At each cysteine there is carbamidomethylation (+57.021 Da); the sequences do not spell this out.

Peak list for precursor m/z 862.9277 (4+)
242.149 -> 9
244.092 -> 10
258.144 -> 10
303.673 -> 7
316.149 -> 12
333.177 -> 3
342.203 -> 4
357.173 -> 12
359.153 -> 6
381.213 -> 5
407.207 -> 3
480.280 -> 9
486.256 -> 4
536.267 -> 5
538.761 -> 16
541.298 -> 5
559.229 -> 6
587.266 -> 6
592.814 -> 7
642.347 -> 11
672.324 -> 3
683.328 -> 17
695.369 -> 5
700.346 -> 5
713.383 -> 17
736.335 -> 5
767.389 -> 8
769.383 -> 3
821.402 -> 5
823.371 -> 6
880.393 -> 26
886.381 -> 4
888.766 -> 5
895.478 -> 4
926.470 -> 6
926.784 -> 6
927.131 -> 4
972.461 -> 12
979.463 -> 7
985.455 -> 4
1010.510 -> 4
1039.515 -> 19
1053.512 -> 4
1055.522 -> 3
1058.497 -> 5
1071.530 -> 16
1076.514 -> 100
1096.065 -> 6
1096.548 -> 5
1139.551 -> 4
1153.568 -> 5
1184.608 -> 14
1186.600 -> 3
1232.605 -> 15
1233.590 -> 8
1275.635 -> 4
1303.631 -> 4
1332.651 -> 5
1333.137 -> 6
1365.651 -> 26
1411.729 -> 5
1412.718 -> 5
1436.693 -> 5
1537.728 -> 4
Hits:
  SDIQDLLDSGVDIPKTDVTAPEEDKTADVSFK	99%
Chemical formula: C148H238N36O58 | Bonds covered: 17 of 31 | Protein: Putative ptsG protein (Q9ZAT4) | Neutral mass: 3447.682 Da | Order not shown by the fragments: S1-I3, Q4-D5, D8-S9, G10-V11, P14-V18, P21-E22, T26-D28, S30-K32
Ion assignments:
| m/z | ion |
|---|---|
| 316.149 | b3 |
| 342.203 | int DLL |
| 357.173 | int DIQ |
| 359.153 | int DSGV |
| 381.213 | y3 |
| 480.280 | y4 |
| 541.298 | int PKTDV |
| 559.229 | b5 |
| 642.347 | int PKTDVT |
| 672.324 | b6 |
| 683.328 | y12++ |
| 767.389 | y7 |
| 769.383 | y14++ |
| 821.402 | y23+++ |
| 888.766 | y25+++ |
| 895.478 | y8 |
| 926.470 | y26+++ |
| 1010.510 | y9 |
| 1039.515 | y19++ |
| 1096.065 | y20++ |
| 1139.551 | y10 |
| 1153.568 | y21++ |
| 1332.651 | y25++ |
| 1333.137 | b25-NH3++ |
| 1365.651 | y12 |
| 1436.693 | y13 |
| 1537.728 | y14 |
Likely co-fragmented peptide: SGLVESGDNIVIVAGVPVGSGGTNTMR (3+, m/z 862.78): b3 258.144, y3 407.207, b5 486.256, y7 736.335, y8 823.371, y9 880.393, b10 972.461, y10 979.463, b11 1071.530, y11 1076.514, b12 1184.608, y13 1232.605, y14 1303.631

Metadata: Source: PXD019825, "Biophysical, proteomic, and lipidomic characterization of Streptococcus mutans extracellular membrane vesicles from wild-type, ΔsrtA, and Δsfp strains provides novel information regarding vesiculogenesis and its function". The sample originates from Streptococcus mutans serotype C. Bligh and Dyer protein extraction, trypsin/Lys-C digestion, nanoLC on C18 with a 260 min gradient, Q Exactive HF Orbitrap, label-free, data-dependent acquisition. Sample details: material: cytoplasmic membrane; medium: Terleckyj defined medium; genotype: wild type. Cleaved with trypsin. The mass spectrometer used for acquisition was Q Exactive HF.